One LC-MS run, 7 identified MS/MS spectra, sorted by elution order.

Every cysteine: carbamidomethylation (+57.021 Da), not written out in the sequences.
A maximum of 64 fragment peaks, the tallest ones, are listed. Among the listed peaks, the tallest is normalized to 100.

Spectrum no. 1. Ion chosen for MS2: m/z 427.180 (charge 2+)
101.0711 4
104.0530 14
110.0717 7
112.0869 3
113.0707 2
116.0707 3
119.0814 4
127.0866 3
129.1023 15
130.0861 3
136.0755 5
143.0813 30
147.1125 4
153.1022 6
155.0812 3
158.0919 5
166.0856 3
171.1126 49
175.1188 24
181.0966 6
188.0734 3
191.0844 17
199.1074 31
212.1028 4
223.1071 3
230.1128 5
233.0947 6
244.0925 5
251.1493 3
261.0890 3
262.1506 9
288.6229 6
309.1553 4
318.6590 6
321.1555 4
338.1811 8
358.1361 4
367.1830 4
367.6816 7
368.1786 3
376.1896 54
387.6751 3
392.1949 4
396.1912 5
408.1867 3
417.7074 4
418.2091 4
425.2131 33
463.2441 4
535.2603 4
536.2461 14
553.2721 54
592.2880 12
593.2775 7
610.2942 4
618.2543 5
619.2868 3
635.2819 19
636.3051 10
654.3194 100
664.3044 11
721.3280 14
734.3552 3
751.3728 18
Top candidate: SMNENMK 0.90
Fragment assignments:
101.0711 4 ?
104.0530 14 M immonium
110.0717 7 ?
112.0869 3 ?
113.0707 2 ?
116.0707 3 ?
119.0814 4 ?
127.0866 3 ?
129.1023 15 y1-H2O
130.0861 3 y1-NH3
136.0755 5 ?
143.0813 30 ?
147.1125 4 y1
153.1022 6 ?
155.0812 3 ?
158.0919 5 ?
166.0856 3 ?
171.1126 49 ?
175.1188 24 ?
181.0966 6 ?
188.0734 3 ?
191.0844 17 a2
199.1074 31 ?
212.1028 4 ?
223.1071 3 ?
230.1128 5 ?
233.0947 6 ?
244.0925 5 ?
251.1493 3 ?
261.0890 3 ?
262.1506 9 ?
288.6229 6 ?
309.1553 4 ?
318.6590 6 ?
321.1555 4 ?
338.1811 8 ?
358.1361 4 ?
367.1830 4 ?
367.6816 7 ?
368.1786 3 ?
376.1896 54 ?
387.6751 3 ?
392.1949 4 y3
396.1912 5 ?
408.1867 3 ?
417.7074 4 ?
418.2091 4 ?
425.2131 33 ?
463.2441 4 ?
535.2603 4 ?
536.2461 14 ?
553.2721 54 ?
592.2880 12 ?
593.2775 7 ?
610.2942 4 ?
618.2543 5 y5-NH3
619.2868 3 ?
635.2819 19 y5
636.3051 10 ?
654.3194 100 ?
664.3044 11 ?
721.3280 14 ?
734.3552 3 ?
751.3728 18 ?

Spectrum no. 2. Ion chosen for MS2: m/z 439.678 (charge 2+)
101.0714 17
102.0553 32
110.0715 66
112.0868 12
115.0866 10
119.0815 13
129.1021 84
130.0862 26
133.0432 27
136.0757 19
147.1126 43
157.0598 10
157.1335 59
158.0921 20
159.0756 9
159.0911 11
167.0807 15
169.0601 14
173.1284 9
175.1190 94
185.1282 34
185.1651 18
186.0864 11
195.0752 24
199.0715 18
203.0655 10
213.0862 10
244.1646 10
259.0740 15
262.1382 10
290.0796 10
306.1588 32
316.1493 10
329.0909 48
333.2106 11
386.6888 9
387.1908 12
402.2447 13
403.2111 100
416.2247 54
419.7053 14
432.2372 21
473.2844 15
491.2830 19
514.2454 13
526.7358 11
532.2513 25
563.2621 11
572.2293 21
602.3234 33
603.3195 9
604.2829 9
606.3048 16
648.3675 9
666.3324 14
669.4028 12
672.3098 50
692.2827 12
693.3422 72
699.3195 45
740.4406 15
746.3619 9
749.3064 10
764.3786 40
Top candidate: EGCEPMR 0.99
Fragment assignments:
101.0714 17 ?
102.0553 32 a1
110.0715 66 ?
112.0868 12 R-NH3 immonium
115.0866 10 ?
119.0815 13 ?
129.1021 84 ?
130.0862 26 ?
133.0432 27 C(cam) immonium
136.0757 19 ?
147.1126 43 ?
157.0598 10 ?
157.1335 59 ?
158.0921 20 y1-NH3
159.0756 9 a2
159.0911 11 ?
167.0807 15 ?
169.0601 14 b2-H2O
173.1284 9 ?
175.1190 94 y1
185.1282 34 ?
185.1651 18 ?
186.0864 11 ?
195.0752 24 ?
199.0715 18 ?
203.0655 10 ?
213.0862 10 ?
244.1646 10 ?
259.0740 15 ?
262.1382 10 ?
290.0796 10 ?
306.1588 32 y2
316.1493 10 ?
329.0909 48 b3-H2O
333.2106 11 ?
386.6888 9 ?
387.1908 12 ?
402.2447 13 ?
403.2111 100 y3
416.2247 54 ?
419.7053 14 ?
432.2372 21 ?
473.2844 15 ?
491.2830 19 ?
514.2454 13 y4-H2O
526.7358 11 ?
532.2513 25 y4
563.2621 11 ?
572.2293 21 ?
602.3234 33 ?
603.3195 9 ?
604.2829 9 ?
606.3048 16 ?
648.3675 9 ?
666.3324 14 ?
669.4028 12 ?
672.3098 50 ?
692.2827 12 y5
693.3422 72 ?
699.3195 45 ?
740.4406 15 ?
746.3619 9 ?
749.3064 10 y6
764.3786 40 ?
Likely co-fragmented peptide: LASDASSVK (2+), giving y1 147.1126, b2 185.1282, y3 333.2106, y5 491.2830, y6 606.3048, y7 693.3422, y8 764.3786

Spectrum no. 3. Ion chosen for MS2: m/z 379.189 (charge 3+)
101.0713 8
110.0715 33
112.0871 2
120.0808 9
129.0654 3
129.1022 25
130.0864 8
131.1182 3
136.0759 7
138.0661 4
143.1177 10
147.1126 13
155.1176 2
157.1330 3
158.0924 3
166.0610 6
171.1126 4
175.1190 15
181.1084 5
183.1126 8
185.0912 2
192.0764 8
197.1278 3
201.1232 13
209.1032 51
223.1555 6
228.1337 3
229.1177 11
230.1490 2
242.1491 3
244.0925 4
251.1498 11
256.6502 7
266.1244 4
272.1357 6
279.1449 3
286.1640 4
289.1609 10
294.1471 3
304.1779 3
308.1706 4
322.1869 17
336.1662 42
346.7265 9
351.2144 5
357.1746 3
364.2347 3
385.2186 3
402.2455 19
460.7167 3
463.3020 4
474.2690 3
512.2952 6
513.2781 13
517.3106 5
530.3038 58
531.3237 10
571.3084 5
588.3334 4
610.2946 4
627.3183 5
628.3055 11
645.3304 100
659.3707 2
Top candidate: KSPDNFHYK 0.85
Fragment assignments:
101.0713 8 ?
110.0715 33 H immonium
112.0871 2 ?
120.0808 9 F immonium
129.0654 3 ?
129.1022 25 y1-H2O
130.0864 8 y1-NH3
131.1182 3 ?
136.0759 7 Y immonium
138.0661 4 ?
143.1177 10 ?
147.1126 13 y1
155.1176 2 ?
157.1330 3 ?
158.0924 3 ?
166.0610 6 ?
171.1126 4 ?
175.1190 15 ?
181.1084 5 ?
183.1126 8 ?
185.0912 2 ?
192.0764 8 ?
197.1278 3 ?
201.1232 13 ?
209.1032 51 ?
223.1555 6 ?
228.1337 3 ?
229.1177 11 ?
230.1490 2 ?
242.1491 3 ?
244.0925 4 ?
251.1498 11 ?
256.6502 7 ?
266.1244 4 ?
272.1357 6 ?
279.1449 3 ?
286.1640 4 ?
289.1609 10 ?
294.1471 3 ?
304.1779 3 ?
308.1706 4 ?
322.1869 17 ?
336.1662 42 b6-H2O++
346.7265 9 ?
351.2144 5 ?
357.1746 3 ?
364.2347 3 ?
385.2186 3 ?
402.2455 19 ?
460.7167 3 y7++
463.3020 4 ?
474.2690 3 ?
512.2952 6 ?
513.2781 13 ?
517.3106 5 ?
530.3038 58 ?
531.3237 10 ?
571.3084 5 ?
588.3334 4 ?
610.2946 4 ?
627.3183 5 ?
628.3055 11 ?
645.3304 100 ?
659.3707 2 ?

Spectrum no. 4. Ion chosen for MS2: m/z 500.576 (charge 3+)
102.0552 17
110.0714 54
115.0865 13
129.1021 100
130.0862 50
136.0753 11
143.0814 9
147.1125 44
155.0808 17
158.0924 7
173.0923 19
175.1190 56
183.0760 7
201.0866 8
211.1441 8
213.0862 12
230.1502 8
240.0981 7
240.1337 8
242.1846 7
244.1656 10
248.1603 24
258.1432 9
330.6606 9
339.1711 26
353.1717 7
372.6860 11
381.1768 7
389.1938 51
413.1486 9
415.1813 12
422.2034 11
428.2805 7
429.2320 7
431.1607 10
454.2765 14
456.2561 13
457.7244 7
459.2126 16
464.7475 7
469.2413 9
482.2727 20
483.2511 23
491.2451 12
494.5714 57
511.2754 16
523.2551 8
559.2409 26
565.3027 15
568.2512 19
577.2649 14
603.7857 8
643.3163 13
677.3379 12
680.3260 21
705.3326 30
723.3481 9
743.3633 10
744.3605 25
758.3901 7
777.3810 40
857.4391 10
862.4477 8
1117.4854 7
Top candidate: EAKEQHPDMSVTK 0.99
Fragment assignments:
102.0552 17 a1
110.0714 54 H immonium
115.0865 13 ?
129.1021 100 y1-H2O
130.0862 50 y1-NH3
136.0753 11 ?
143.0814 9 ?
147.1125 44 y1
155.0808 17 ?
158.0924 7 ?
173.0923 19 a2
175.1190 56 ?
183.0760 7 b2-H2O
201.0866 8 b2
211.1441 8 ?
213.0862 12 PD internal
230.1502 8 y2-H2O
240.0981 7 ?
240.1337 8 KE-H2O internal
242.1846 7 ?
244.1656 10 ?
248.1603 24 y2
258.1432 9 KE internal
330.6606 9 ?
339.1711 26 ?
353.1717 7 b6-H2O++
372.6860 11 ?
381.1768 7 ?
389.1938 51 y7++
413.1486 9 ?
415.1813 12 ?
422.2034 11 ?
428.2805 7 ?
429.2320 7 ?
431.1607 10 PDMS internal
454.2765 14 ?
456.2561 13 ?
457.7244 7 y8++
459.2126 16 b8-H2O++
464.7475 7 ?
469.2413 9 ?
482.2727 20 ?
483.2511 23 ?
491.2451 12 ?
494.5714 57 precursor-H2O+++
511.2754 16 ?
523.2551 8 ?
559.2409 26 ?
565.3027 15 y5
568.2512 19 ?
577.2649 14 y10-H2O++
603.7857 8 ?
643.3163 13 ?
677.3379 12 ?
680.3260 21 y6
705.3326 30 b6-H2O
723.3481 9 b6
743.3633 10 ?
744.3605 25 ?
758.3901 7 ?
777.3810 40 y7
857.4391 10 ?
862.4477 8 ?
1117.4854 7 ?

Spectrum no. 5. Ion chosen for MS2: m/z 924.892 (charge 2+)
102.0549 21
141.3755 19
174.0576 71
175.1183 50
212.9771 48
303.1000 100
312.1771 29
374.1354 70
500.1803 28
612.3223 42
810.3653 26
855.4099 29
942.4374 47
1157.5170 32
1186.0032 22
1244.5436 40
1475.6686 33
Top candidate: (+42.01)-MEASGSSSQSQDSGGVHR 0.99
Fragment assignments:
102.0549 21 E immonium
141.3755 19 ?
174.0576 71 b1
175.1183 50 y1
212.9771 48 ?
303.1000 100 b2
312.1771 29 y2
374.1354 70 b3
500.1803 28 b5-H2O
612.3223 42 y6
810.3653 26 ?
855.4099 29 y8
942.4374 47 y9
1157.5170 32 y11
1186.0032 22 ?
1244.5436 40 y12
1475.6686 33 y15

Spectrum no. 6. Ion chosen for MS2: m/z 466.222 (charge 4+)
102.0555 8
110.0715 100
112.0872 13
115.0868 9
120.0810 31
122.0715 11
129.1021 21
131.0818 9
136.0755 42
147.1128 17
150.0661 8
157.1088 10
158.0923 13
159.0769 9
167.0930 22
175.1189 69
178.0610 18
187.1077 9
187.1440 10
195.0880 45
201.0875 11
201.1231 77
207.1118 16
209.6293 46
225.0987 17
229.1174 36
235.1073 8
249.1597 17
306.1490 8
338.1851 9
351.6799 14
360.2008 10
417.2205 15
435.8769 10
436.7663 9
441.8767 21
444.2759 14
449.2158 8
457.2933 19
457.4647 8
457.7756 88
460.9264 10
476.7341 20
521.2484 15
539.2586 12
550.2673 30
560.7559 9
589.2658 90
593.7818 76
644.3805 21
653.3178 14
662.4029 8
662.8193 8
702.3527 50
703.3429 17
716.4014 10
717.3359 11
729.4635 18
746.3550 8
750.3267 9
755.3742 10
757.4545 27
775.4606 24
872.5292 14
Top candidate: GHSASVHSFAFSNDSRR 0.99
Fragment assignments:
102.0555 8 ?
110.0715 100 H immonium
112.0872 13 R-NH3 immonium
115.0868 9 ?
120.0810 31 F immonium
122.0715 11 ?
129.1021 21 ?
131.0818 9 ?
136.0755 42 ?
147.1128 17 ?
150.0661 8 ?
157.1088 10 y1-H2O
158.0923 13 y1-NH3
159.0769 9 ?
167.0930 22 a2
175.1189 69 y1
178.0610 18 ?
187.1077 9 ?
187.1440 10 ?
195.0880 45 b2
201.0875 11 ?
201.1231 77 ?
207.1118 16 ?
209.6293 46 y3++
225.0987 17 ?
229.1174 36 ?
235.1073 8 ?
249.1597 17 ?
306.1490 8 ?
338.1851 9 ?
351.6799 14 ?
360.2008 10 ?
417.2205 15 ?
435.8769 10 ?
436.7663 9 ?
441.8767 21 y11+++
444.2759 14 ?
449.2158 8 ?
457.2933 19 ?
457.4647 8 ?
457.7756 88 ?
460.9264 10 ?
476.7341 20 y8++
521.2484 15 b6-H2O
539.2586 12 b6
550.2673 30 y9++
560.7559 9 ?
589.2658 90 ?
593.7818 76 y10++
644.3805 21 ?
653.3178 14 ?
662.4029 8 ?
662.8193 8 ?
702.3527 50 ?
703.3429 17 y12-NH3++
716.4014 10 ?
717.3359 11 y6-NH3
729.4635 18 ?
746.3550 8 y13-H2O++
750.3267 9 ?
755.3742 10 ?
757.4545 27 ?
775.4606 24 ?
872.5292 14 ?

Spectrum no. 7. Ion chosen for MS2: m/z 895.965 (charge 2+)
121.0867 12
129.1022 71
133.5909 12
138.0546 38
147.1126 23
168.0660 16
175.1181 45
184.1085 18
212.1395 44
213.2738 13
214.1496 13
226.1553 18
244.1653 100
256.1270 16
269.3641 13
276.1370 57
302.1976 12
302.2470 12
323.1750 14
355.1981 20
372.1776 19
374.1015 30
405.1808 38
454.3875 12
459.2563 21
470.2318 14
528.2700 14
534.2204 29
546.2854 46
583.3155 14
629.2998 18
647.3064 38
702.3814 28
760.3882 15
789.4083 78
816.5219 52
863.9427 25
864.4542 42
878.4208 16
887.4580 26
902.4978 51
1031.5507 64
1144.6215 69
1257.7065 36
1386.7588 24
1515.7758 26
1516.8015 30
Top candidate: M(+15.99)KEEIIELSGVSSQPK 0.99
Fragment assignments:
121.0867 12 ?
129.1022 71 y1-H2O
133.5909 12 ?
138.0546 38 ?
147.1126 23 y1
168.0660 16 ?
175.1181 45 ?
184.1085 18 ?
212.1395 44 b2-CH4SO
213.2738 13 ?
214.1496 13 ?
226.1553 18 y2-H2O
244.1653 100 y2
256.1270 16 ?
269.3641 13 ?
276.1370 57 b2
302.1976 12 ?
302.2470 12 ?
323.1750 14 ?
355.1981 20 y3-NH3
372.1776 19 EEI internal
374.1015 30 ?
405.1808 38 b3
454.3875 12 ?
459.2563 21 y4
470.2318 14 ?
528.2700 14 y5-H2O
534.2204 29 b4
546.2854 46 y5
583.3155 14 ?
629.2998 18 b5-H2O
647.3064 38 b5
702.3814 28 y7
760.3882 15 b6
789.4083 78 y8
816.5219 52 ?
863.9427 25 ?
864.4542 42 ?
878.4208 16 ?
887.4580 26 precursor-NH3++
902.4978 51 y9
1031.5507 64 ?
1144.6215 69 y11
1257.7065 36 y12
1386.7588 24 y13
1515.7758 26 y14
1516.8015 30 ?

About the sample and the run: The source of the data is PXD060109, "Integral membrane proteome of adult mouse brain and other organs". Sample source (organism): Mus musculus. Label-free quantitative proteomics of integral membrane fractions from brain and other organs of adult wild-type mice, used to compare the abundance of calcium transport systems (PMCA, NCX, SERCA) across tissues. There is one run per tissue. Recorded for this sample: genotype: wild type; material: spleen; extract: integral membrane fraction (carbonate-extracted); time: adult. Proteolytic enzyme: trypsin.